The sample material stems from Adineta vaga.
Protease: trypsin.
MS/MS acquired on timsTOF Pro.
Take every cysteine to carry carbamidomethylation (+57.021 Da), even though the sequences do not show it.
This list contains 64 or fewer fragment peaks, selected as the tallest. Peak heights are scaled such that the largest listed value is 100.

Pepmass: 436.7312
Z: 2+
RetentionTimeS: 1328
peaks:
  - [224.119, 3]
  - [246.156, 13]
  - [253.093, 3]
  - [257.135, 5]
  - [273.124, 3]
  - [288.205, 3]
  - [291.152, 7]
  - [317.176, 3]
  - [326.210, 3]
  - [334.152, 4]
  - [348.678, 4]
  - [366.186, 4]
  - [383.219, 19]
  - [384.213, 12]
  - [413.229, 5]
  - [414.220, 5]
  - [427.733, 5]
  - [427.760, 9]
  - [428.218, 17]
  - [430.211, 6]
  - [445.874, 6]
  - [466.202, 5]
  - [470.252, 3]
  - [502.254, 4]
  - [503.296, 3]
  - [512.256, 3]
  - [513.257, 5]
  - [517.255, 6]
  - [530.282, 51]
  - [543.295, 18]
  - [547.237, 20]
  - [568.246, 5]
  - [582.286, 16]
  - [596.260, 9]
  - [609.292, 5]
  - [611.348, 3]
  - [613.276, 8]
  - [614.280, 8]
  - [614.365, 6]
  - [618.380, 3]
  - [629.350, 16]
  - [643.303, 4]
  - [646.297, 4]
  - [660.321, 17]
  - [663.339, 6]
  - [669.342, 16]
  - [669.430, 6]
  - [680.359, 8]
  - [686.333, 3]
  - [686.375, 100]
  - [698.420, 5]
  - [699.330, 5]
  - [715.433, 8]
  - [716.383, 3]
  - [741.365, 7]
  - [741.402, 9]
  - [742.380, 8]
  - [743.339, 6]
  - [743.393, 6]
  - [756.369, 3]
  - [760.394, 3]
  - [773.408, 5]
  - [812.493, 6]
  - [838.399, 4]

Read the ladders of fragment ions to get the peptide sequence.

The precursor at m/z 436.7312 with charge 2+ has a neutral mass of 871.448 Da.

Starting from water plus a proton (19.018), the y series reads from the C-terminus:
y2 246.156: +227.138 = a gap that could be A + R, or L/I + N, or Q + V
y3 383.219: +137.063 = H
y4 530.282: +147.063 = F
y5 629.350: +99.068 = V
y6 686.375: +57.025 = G
Remainder from the last y ion to MH+: 186.08 = W

From these steps alone: WGVFH(227.138 Da).

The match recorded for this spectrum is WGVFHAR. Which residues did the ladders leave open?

The gap of 227.138 is AR, calculated 227.138.
Total: 871.445 Da calculated, 871.448 Da from the precursor.

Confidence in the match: 0.99
Labelled peaks: y6 at 686.375; y4 at 530.282; y3 at 383.219; prec-NH3^2 at 428.218; y5 at 629.350; y6-NH3 at 669.342; y2 at 246.156; y4-NH3^2 at 257.135; b5-H2O at 609.292; y4-NH3 at 513.257; y3-NH3 at 366.186